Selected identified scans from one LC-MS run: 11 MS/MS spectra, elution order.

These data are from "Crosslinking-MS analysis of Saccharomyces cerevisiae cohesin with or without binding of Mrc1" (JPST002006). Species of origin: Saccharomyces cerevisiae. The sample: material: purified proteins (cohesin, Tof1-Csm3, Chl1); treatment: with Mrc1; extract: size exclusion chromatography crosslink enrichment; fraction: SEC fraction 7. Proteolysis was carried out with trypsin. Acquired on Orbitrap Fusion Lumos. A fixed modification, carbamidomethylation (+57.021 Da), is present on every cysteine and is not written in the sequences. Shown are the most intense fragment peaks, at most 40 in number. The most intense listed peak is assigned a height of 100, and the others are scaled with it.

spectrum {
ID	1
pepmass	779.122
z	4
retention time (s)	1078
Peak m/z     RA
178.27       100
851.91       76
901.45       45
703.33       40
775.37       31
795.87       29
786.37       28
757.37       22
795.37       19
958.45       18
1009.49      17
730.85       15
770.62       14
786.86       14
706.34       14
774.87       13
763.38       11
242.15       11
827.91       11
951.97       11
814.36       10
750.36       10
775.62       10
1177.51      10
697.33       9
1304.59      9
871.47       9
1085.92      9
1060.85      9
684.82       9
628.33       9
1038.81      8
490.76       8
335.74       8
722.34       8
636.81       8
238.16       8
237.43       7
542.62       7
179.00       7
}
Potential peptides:
1. IQKEEEPENNTVIEGVKEESQPDENTK 90%
Chemical formula: C129H209N35O54
Order not fixed by the main ion series: I1-Q2, K3-E5, P7-N10, G15-V16, K17-Q21, P22-K27
Fragment matches: b2+ 242.15 | b5+ 628.33 | b12-H2O++ 697.33 | y6+ 703.33 | b12++ 706.34 | y13++ 730.85 | b6+ 757.37 | prec-NH3++++ 774.87 | y21+++ 786.37 | y14-NH3++ 786.86 | y14++ 795.37 | y14++ 13C 795.87 | y7-NH3+ 814.36 | y15++ 851.91 | y16++ 901.45 | y17++ 951.97 | y11+ 1304.59

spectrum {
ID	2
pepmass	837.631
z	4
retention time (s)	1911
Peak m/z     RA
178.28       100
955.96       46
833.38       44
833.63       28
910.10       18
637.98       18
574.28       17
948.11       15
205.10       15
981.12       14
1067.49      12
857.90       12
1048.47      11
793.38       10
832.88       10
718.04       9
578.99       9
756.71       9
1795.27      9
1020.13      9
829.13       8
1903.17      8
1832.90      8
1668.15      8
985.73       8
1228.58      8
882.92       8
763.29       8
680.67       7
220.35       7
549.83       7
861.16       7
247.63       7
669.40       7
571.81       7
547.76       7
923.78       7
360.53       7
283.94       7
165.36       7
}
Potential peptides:
1. FGSDTDDDDIDLKPVEGGKDPDNQSLPNSEK 90%
Chemical formula: C139H215N37O59
Order not fixed by the main ion series: S3-D4, T5-D11, L12-K13, P14-V15, G17-D20, P21-L26, P27-K31
Fragment matches: b2+ 205.10 | y5+ 574.28 | y20+++ 718.04 | y15++ 793.38 | prec-NH3++++ 833.38 | prec-NH3++++ 13C 833.63 | y16++ 857.90 | y18++ 955.96 | y27+++ 981.12 | y29+++ 1048.47 | y30+++ 1067.49 | y11+ 1228.58

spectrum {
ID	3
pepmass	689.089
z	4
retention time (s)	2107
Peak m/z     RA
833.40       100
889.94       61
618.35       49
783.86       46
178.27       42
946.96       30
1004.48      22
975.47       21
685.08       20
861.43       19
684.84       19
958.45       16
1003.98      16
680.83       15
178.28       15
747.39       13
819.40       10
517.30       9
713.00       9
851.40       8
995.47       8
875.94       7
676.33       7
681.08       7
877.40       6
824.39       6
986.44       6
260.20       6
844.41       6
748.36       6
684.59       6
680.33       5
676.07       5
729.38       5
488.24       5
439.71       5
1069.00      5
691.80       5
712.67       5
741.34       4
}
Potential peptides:
1. ALERYDEAEGRFEVINNETEQLK 90%
Chemical formula: C118H185N33O43
Order not fixed by the main ion series: A1-D6, A8-E13, E20-Q21, L22-K23
Fragment matches: y2+ 260.20 | y8++ 488.24 | y4+ 517.30 | y5+ 618.35 | prec-H2O++++ 684.59 | prec-NH3++++ 684.84 | prec-NH3++++ 13C 685.08 | b18+++ 712.67 | b18+++ 13C 713.00 | y6-H2O+ 729.38 | y6+ 747.39 | b6+ 748.36 | b13++ 783.86 | b14-H2O++ 824.39 | b14++ 833.40 | y7-NH3+ 844.41 | y7+ 861.43 | b7+ 877.40 | b15++ 889.94 | b16++ 946.96 | y8-NH3+ 958.45 | y8+ 975.47 | b17-NH3++ 995.47 | b17++ 1003.98 | b17++ 13C 1004.48

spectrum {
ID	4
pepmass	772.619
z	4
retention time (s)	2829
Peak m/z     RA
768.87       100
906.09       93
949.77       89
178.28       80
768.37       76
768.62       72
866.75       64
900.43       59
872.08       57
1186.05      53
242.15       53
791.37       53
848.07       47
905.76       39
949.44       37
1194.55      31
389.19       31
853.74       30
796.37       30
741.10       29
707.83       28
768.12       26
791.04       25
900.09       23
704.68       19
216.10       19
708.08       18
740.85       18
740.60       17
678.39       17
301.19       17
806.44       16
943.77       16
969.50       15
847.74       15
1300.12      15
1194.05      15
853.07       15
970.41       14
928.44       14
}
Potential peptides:
1. AGLM[Oxidation]TGGISGDANNRWDKEEYQSLMSLK 90%
Chemical formula: C130H207N37O46S2
Order not fixed by the main ion series: A1-G2, G7-I8, S9-D11, A12-E20, S23-K28
Fragment matches: int(TGG) 216.10 | b3+ 242.15 | b4+ 389.19 | y6+ 678.39 | y17+++ 704.68 | b15-NH3++ 707.83 | y26++++ 740.60 | y26++++ 13C 740.85 | y26++++ 13C2 741.10 | prec-H2O++++ 768.12 | prec-NH3++++ 768.37 | prec-NH3++++ 13C 768.62 | prec-NH3++++ 13C2 768.87 | y20+++ 791.04 | y20+++ 13C 791.37 | y7+ 806.44 | y22+++ 847.74 | y23+++ 866.75 | y24+++ 900.43 | y25+++ 949.44 | y25+++ 13C 949.77 | y8+ 969.50 | y20++ 1186.05

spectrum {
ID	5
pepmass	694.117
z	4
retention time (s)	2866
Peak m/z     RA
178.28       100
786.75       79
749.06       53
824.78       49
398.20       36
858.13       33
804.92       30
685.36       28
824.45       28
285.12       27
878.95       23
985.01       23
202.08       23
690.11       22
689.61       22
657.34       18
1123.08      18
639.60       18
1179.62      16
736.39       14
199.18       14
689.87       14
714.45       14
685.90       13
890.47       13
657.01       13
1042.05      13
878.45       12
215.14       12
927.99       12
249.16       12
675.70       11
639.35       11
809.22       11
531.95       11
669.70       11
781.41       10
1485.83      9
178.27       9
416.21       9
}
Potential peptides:
1. NSTILYLNVFHGLCAGANNPKIQTK 90%
Chemical formula: C123H197N35O36S
Order not fixed by the main ion series: N1-S2, Y6-L7, G12-N19, P20-K25
Fragment matches: b2+ 202.08 | int(TI) 215.14 | b3-H2O+ 285.12 | b4-H2O+ 398.20 | b4+ 416.21 | y18+++ 657.01 | y18+++ 13C 657.34 | prec-H2O++++ 689.61 | prec-NH3++++ 689.87 | prec-NH3++++ 13C 690.11 | y6+ 714.45 | y14++ 736.39 | y20+++ 749.06 | y21+++ 786.75 | y15++ 804.92 | y22+++ 824.45 | y22+++ 13C 824.78 | y23+++ 858.13 | y16++ 878.45 | y16++ 13C 878.95 | y17++ 927.99 | y18++ 985.01 | y20++ 1123.08 | y21++ 1179.62

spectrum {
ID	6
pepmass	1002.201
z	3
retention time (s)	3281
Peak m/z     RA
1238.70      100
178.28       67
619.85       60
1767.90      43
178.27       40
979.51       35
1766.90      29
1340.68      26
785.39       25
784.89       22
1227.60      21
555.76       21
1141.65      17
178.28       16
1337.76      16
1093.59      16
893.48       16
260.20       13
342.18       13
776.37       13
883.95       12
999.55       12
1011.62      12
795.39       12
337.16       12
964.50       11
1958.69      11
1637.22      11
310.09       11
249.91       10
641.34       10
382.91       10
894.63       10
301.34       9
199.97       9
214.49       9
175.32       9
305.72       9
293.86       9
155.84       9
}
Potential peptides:
1. VLDERGNNETVLNNVVPPKEDLDALLK 90%
Chemical formula: C130H218N36O45
Order not fixed by the main ion series: V1-V11, P18-L25, L26-K27
Fragment matches: y2+ 260.20 | int(LNN) 342.18 | b10-H2O++ 555.76 | y11++ 619.85 | b14-NH3++ 776.37 | b14++ 784.89 | b14++ 13C 785.39 | b16++ 883.95 | y10+ 1141.65 | b11+ 1227.60 | y11+ 1238.70 | y12+ 1337.76 | b12+ 1340.68 | b16+ 1766.90 | b16+ 13C 1767.90

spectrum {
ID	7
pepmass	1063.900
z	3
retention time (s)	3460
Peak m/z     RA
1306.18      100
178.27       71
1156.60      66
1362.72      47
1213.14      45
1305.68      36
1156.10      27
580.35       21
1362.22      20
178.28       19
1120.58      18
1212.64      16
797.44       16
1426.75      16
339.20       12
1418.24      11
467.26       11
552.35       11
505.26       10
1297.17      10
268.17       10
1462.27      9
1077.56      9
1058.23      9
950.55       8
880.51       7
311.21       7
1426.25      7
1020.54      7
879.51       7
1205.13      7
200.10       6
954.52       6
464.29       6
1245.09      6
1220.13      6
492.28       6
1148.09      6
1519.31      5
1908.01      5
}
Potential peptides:
1. GPLAQIWLASNMSNIPRGSVIQTHIAESAK 90%
Chemical formula: C140H229N41O42S
Order not fixed by the main ion series: G1-L3, S10-M12, S13-I15, P16-I25, A26-K30
Fragment matches: b3+ 268.17 | a4+ 311.21 | b4+ 339.20 | b5+ 467.26 | y5+ 505.26 | a6+ 552.35 | b6+ 580.35 | y15++ 797.44 | b8+ 879.51 | b8+ 13C 880.51 | b9+ 950.55 | y18++ 954.52 | b10-NH3+ 1020.54 | prec-NH3+++ 1058.23 | y21++ 1120.58 | y22++ 1156.10 | y22++ 13C 1156.60 | y23++ 1212.64 | y23++ 13C 1213.14 | y24-NH3++ 1297.17 | y24++ 1305.68 | y24++ 13C 1306.18 | y25++ 1362.22 | y25++ 13C 1362.72 | y26++ 1426.25 | y26++ 13C 1426.75

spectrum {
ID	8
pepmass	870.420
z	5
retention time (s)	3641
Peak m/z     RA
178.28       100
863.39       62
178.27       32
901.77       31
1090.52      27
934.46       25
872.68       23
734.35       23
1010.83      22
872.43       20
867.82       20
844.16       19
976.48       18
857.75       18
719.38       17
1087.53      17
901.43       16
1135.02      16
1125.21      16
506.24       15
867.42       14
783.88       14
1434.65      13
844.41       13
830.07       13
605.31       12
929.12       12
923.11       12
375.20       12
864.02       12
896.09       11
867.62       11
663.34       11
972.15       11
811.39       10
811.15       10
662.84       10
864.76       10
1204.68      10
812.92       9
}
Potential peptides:
1. RIAINLGHYGDNIGEDTDKFQETNVLDTQNIEEVMAER 90%
Chemical formula: C184H291N53O67S
Order not fixed by the main ion series: R1-N12, G14-N24, D27-Q29, A36-R38
Fragment matches: y3+ 375.20 | y4+ 506.24 | y5+ 605.31 | b12++ 662.84 | b12++ 13C 663.34 | b13++ 719.38 | y6+ 734.35 | y7+ 863.39 | b24+++ 901.43 | b24+++ 13C 901.77 | b25+++ 934.46 | b26+++ 972.15 | y8+ 976.48 | y9+ 1090.52 | y12+ 1434.65

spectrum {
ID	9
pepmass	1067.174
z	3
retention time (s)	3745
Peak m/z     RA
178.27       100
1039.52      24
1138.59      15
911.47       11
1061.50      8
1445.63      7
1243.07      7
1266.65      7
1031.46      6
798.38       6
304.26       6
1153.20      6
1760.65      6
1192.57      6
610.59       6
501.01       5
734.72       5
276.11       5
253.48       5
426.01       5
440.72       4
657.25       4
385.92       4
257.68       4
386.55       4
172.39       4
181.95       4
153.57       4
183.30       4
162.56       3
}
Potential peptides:
1. EYSETFYHPYKPYDIQVQLMETVYR 90%
Chemical formula: C149H211N33O44S
Order not fixed by the main ion series: E1-K11, P12-I15, M20-R25
Fragment matches: y6+ 798.38 | y7+ 911.47 | b16++ 1031.46 | y8+ 1039.52 | prec-NH3+++ 1061.50 | y9+ 1138.59 | b19-H2O++ 1192.57 | y10+ 1266.65 | b11+ 1445.63

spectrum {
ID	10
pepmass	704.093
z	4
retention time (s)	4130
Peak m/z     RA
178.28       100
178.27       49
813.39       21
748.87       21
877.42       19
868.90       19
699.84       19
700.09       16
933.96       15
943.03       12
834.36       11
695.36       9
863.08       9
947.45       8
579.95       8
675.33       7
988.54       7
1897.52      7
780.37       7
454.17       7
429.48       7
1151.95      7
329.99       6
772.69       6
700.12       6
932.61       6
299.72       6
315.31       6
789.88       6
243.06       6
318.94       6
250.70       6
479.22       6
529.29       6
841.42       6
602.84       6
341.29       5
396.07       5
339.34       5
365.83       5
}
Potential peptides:
1. LNTFENDLLQEFDSELSKEEKER 90%
Chemical formula: C121H189N31O46
Order not fixed by the main ion series: L1-D7, D13-R23
Fragment matches: y11++ 675.33 | prec-NH3++++ 699.84 | prec-NH3++++ 13C 700.09 | y12++ 748.87 | y13++ 813.39 | b7+ 834.36 | y14-NH3++ 868.90 | y14++ 877.42 | y15++ 933.96 | b8+ 947.45

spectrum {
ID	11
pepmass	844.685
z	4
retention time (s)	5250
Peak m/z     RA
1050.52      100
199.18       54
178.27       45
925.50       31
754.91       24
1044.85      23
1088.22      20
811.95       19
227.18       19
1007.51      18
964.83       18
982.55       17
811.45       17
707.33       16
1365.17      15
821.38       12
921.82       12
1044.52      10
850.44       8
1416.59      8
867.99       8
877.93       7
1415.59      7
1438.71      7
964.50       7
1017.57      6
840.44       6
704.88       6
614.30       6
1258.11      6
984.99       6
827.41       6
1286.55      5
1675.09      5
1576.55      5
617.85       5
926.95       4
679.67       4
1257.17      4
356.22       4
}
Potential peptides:
1. LIEEENVDRDEALDILTSSLRSIEVNFQK 90%
Chemical formula: C145H239N39O53
Order not fixed by the main ion series: N6-V7, D8-E11, S18-K29
Fragment matches: a2+ 199.18 | b2+ 227.18 | b3+ 356.22 | b5+ 614.30 | b12++ 707.33 | y13++ 754.91 | y14++ 811.45 | y14++ 13C 811.95 | b14++ 821.38 | b7+ 827.41 | prec-NH3++++ 840.44 | y22+++ 850.44 | y15++ 867.99 | b15++ 877.93 | y16++ 925.50 | b17++ 984.99 | y26+++ 1007.51 | y18++ 1017.57 | y27+++ 1050.52 | y28+++ 1088.22